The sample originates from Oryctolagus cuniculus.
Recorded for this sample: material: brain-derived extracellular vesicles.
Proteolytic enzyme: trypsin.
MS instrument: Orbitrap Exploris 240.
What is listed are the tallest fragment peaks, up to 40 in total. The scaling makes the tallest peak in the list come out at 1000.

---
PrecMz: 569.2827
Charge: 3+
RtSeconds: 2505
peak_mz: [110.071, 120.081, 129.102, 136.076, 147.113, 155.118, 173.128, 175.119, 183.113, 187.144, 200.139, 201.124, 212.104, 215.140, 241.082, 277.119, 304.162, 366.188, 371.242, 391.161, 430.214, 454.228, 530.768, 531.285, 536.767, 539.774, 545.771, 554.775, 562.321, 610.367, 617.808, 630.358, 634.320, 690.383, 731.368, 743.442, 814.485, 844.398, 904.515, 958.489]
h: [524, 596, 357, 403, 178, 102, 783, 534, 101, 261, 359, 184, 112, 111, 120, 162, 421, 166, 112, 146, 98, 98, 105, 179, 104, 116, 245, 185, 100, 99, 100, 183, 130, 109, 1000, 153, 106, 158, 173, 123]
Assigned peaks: 120.081 = imm F, 175.119 = y1, 241.082 = b2-NH3, 304.162 = y2, 366.188 = y6^2, 391.161 = internal FEN, 454.228 = b4-H2O, 617.808 = y10^2, 634.320 = y5, 731.368 = y6, 958.489 = y8
Likeliest peptide: QETIFENLPSKDER
Estimated probability: 90%
Other contenders: n/a
Modifications: none; Calculated monoisotopic mass: 1704.8319 Da; Precursor mass error: -3.3 ppm; Explained intensity: 37%; Order not shown by the fragments: Q1-I4, F5-E6, N7-L8, S10-D12